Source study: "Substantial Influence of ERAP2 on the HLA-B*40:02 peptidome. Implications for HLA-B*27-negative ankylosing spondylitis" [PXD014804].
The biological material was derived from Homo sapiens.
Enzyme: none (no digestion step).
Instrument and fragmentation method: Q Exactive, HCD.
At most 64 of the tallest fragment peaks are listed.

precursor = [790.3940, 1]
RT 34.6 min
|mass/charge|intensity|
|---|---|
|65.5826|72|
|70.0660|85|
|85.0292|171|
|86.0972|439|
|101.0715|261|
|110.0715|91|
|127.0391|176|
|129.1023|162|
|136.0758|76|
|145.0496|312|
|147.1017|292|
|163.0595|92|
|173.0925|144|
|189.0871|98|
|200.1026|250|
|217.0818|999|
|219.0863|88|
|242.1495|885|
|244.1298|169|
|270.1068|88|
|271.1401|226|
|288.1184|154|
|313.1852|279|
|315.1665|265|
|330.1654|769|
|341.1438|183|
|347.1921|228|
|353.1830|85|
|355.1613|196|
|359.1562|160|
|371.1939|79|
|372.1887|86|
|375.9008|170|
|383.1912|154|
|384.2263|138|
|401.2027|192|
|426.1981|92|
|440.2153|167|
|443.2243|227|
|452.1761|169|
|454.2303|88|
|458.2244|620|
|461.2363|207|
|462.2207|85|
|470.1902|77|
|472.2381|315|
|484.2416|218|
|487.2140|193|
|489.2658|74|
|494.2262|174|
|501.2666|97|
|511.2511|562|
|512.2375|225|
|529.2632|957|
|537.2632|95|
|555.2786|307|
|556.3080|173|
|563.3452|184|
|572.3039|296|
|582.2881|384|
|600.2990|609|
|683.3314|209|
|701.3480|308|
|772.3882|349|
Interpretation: SELQAATA, firm, 99%
Formula: C32H55N9O14
Calculated mass: 789.3868 Da
Mass error: -0.2 ppm
Intensity explained: 67%
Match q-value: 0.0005
Protein: THAP domain-containing protein 11 (THAP11, Q96EK4)
Organism: Homo sapiens
Precursor neutral mass: 789.387 Da
Residues whose order the peaks leave open: S1-E2
Fragment annotation:
86.0972: immonium L/I
101.0715: immonium Q
173.0925: y2-18
189.0871: a2
200.1026: internal QA
217.0818: b2
242.1495: internal LQ
244.1298: y3-18
271.1401: internal QAA
313.1852: internal LQA
315.1665: y4-18
330.1654: b3
353.1830: internal ELQ-18
371.1939: internal ELQ
372.1887: internal QAAT
384.2263: internal LQAA
440.2153: b4-18
443.2243: y5-18
458.2244: b4
461.2363: y5
501.2666: a5
511.2511: b5-18
512.2375: b5-17
529.2632: b5
556.3080: y6-18
572.3039: a6
582.2881: b6-18
600.2990: b6
683.3314: b7-18
701.3480: b7
772.3882: precursor-18